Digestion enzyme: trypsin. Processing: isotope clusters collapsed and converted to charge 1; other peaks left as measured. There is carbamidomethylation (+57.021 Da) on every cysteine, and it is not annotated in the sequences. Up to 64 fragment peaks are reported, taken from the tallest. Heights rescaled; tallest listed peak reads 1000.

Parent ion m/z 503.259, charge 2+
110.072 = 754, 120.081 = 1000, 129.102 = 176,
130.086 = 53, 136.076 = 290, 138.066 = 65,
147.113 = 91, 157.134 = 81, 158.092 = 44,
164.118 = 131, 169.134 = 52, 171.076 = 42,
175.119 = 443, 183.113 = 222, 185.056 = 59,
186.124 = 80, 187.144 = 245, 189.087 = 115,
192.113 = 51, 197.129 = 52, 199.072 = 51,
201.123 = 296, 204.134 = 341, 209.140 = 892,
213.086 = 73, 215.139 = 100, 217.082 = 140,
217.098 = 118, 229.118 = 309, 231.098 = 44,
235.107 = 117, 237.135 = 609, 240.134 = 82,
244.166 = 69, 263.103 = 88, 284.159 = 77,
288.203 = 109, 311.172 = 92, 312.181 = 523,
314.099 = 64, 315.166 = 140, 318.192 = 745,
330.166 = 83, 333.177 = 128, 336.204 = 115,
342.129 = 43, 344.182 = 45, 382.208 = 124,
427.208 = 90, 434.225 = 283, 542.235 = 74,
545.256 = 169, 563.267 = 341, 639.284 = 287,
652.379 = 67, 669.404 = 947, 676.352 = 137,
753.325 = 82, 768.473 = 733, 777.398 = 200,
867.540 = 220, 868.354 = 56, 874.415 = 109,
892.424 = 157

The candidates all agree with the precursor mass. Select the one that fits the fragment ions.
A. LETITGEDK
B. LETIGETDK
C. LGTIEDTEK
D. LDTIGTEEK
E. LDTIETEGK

Answer: E
b and y ions matched: 3 for A, 3 for B, 2 for C, 7 for D and 10 for E.

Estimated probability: 99%
Ions assigned: 147.11 y(1)+, 204.13 y(2)+, 333.18 y(3)+, 434.23 y(4)+, 563.27 y(5)+, 676.35 y(6)+, 777.40 y(7)+, 892.42 y(8)+, 229.12 b(2)+, 330.17 b(3)+, 129.10 y(1)-H2O+, 130.09 y(1)-NH3+, 186.12 y(2)-H2O+, 315.17 y(3)-H2O+, 545.26 y(5)-H2O+, 874.42 y(8)-H2O+, 201.12 a(2)+, 344.18 int. TIE